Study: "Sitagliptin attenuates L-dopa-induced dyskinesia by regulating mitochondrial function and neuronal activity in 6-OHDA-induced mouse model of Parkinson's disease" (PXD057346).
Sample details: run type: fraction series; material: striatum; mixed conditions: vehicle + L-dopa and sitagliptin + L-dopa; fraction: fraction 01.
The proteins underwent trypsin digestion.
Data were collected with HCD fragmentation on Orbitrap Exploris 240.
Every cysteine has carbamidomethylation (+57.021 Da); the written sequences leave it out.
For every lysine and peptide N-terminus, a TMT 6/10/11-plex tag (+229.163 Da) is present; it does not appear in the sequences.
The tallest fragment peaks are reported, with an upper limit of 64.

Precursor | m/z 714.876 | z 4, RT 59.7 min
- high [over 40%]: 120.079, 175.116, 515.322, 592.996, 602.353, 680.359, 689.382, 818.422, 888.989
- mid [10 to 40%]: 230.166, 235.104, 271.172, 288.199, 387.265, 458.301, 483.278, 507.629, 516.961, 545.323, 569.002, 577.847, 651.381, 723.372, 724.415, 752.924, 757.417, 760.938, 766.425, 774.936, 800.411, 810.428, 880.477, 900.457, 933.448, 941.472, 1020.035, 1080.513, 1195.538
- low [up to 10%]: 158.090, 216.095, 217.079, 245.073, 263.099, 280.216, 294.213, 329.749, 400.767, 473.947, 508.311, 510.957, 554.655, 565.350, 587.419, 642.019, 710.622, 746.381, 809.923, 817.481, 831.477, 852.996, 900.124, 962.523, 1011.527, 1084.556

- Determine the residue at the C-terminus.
  Arginine, written R.

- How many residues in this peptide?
  Its length is 21 residues.

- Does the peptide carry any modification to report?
  No, none to report.

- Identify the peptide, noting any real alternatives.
  KVNSQRFETIDFDESSGAVLR
Confidence: 0.99

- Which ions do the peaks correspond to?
  Imm-F at 120.079, y1-NH3 at 158.090, y1 at 175.116, internal SQ at 216.095, internal ES at 217.079, cleaved tag at 230.166, internal DF-CO at 235.104, internal DE at 245.073, internal DF at 263.099, y2-NH3 at 271.172, y2 at 288.199, b1^2 at 294.213, y3 at 387.265, b3^2 at 400.767, y4 at 458.301, b8^3 at 483.278, b5^2 at 508.311, y5 at 515.322, b9^3 at 516.961, b10^3 at 554.655, b6-NH3^2 at 577.847, b1 at 587.419, b11^3 at 592.996, y6 at 602.353, b12^3 at 642.019, b7-NH3^2 at 651.381, b13^3 at 680.359, y7 at 689.382, parent-NH3^4 at 710.622, b14^3 at 723.372, b8^2 at 724.415, b9-NH3^2 at 766.425, b9^2 at 774.936, y8 at 818.422, b10^2 at 831.477, b11-NH3^2 at 880.477, b11^2 at 888.989, y9 at 933.448, b12^2 at 962.523, b13-NH3^2 at 1011.527, b13^2 at 1020.035, y10 at 1080.513, b14^2 at 1084.556, y11 at 1195.538

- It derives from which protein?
  Receptor-type tyrosine-protein phosphatase S (Ptprs, B0V2N1), residues 72 to 92.

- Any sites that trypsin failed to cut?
  Yes, 2: after K1 and R6.

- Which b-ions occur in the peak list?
  b1, b3, b5, b8, b9, b10, b11, b12, b13 and b14.

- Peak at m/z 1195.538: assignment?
  m/z 1195.538 represents y11, namely the last 11 residues (DFDESSGAVLR), charge 1+.